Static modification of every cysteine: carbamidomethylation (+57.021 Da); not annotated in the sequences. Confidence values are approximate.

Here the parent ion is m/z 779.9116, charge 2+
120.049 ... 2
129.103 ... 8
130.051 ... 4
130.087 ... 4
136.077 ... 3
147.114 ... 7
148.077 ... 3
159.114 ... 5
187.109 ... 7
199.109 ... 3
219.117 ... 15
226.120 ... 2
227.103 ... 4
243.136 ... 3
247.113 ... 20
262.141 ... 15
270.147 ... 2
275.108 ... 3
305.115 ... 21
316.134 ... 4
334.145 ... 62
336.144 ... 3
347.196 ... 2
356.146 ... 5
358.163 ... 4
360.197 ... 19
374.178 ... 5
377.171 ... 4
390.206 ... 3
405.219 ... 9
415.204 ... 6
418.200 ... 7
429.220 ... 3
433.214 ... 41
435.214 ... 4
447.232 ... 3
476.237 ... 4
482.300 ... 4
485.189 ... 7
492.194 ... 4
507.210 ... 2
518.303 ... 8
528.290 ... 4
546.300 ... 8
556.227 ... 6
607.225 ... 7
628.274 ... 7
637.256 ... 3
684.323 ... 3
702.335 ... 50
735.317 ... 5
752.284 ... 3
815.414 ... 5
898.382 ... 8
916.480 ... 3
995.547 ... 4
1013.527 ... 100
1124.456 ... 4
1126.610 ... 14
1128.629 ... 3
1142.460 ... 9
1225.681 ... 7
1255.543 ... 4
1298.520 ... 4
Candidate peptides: {"SVM[Oxidation]VLPTIPEEEAK": 0.99}
Modified residues: oxidation on M3
Molecular formula: C68H115N15O24S
Mass error: +8.1 ppm
Explained intensity: 74%
Source protein: Peroxiredoxin-6 (PRDX6, P30041)
Protein's organism: Homo sapiens
Precursor neutral mass: 1557.809 Da
Fragment matches: 147.11 = y1; 347.20 = y3; 476.24 = y4; 702.34 = y6; 815.41 = y7; 916.48 = y8; 1013.53 = y9; 1126.61 = y10; 1225.68 = y11; 187.11 = b2; 334.15 = b3; 433.21 = b4; 546.30 = b5; 129.10 = y1-H2O; 130.09 = y1-NH3; 684.32 = y6-H2O; 270.15 = b3-CH4SO; 316.13 = b3-H2O; 415.20 = b4-H2O; 482.30 = b5-CH4SO; 528.29 = b5-H2O; 159.11 = a2; 405.22 = a4; 518.30 = a5; 199.11 = int. PT; 219.12 = int. VM[Oxidation]-CO; 227.10 = int. PE; 247.11 = int. VM[Oxidation]; 356.15 = int. PEE; 360.20 = int. M[Oxidation]VL; 485.19 = int. PEEE; 556.23 = int. PEEEA

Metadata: Sample from Homo sapiens. The technique used to fragment the peptides was HCD.